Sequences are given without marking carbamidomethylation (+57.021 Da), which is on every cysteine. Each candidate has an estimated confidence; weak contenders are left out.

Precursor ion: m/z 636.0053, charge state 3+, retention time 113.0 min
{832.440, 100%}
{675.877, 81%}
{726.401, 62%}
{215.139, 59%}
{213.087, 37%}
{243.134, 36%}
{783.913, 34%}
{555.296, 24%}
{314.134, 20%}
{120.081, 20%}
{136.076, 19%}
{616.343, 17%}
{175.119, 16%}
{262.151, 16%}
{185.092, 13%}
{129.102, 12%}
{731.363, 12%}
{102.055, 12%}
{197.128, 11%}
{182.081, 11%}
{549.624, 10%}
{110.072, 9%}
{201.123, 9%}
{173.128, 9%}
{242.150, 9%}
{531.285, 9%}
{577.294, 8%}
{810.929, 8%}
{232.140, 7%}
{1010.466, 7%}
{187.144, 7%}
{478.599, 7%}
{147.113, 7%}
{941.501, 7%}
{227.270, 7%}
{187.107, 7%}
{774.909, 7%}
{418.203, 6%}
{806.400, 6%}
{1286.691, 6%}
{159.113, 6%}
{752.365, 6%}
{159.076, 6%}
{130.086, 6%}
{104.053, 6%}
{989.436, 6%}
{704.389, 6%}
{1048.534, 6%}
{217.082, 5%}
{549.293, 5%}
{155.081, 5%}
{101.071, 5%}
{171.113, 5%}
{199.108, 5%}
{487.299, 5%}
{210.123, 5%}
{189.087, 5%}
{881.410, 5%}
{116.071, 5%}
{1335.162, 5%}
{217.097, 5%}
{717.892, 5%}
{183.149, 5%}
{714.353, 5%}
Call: IEPDTPGRVPLDEALQR
Est. probability: 0.99
Mods: none | Molecular formula: C82H136N24O28 | Monoisotopic mass: 1904.9956 Da | Mass error: -0.8 ppm | Cleavages seen: 9 of 16 | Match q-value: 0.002 | Source protein: Plectin (PLEC, Q15149) | Species: Homo sapiens | Measured neutral mass: 1904.994 Da
Peak assignments: 175.119 is y1 | 487.299 is y4 | 616.343 is y5 | 731.363 is y6 | 941.501 is y8 | 675.877 is y12++ | 726.401 is y13++ | 783.913 is y14++ | 832.440 is y15++ | 555.296 is y15+++ | 243.134 is b2 | 717.892 is y13-NH3++ | 774.909 is y14-H2O++ | 215.139 is a2 | 155.081 is int PG | 171.113 is int TP-CO | 185.092 is int PD-CO | 189.087 is int DT-CO | 197.128 is int VP | 199.108 is int TP | 213.087 is int PD | 217.082 is int DT | 242.150 is int LQ | 314.134 is int PDT | 101.071 is imm Q | 102.055 is imm E

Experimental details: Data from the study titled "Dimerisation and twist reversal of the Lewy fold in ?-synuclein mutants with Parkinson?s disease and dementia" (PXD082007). The sample was obtained from Homo sapiens. The sample was digested using trypsin. Note that fragmentation was by HCD.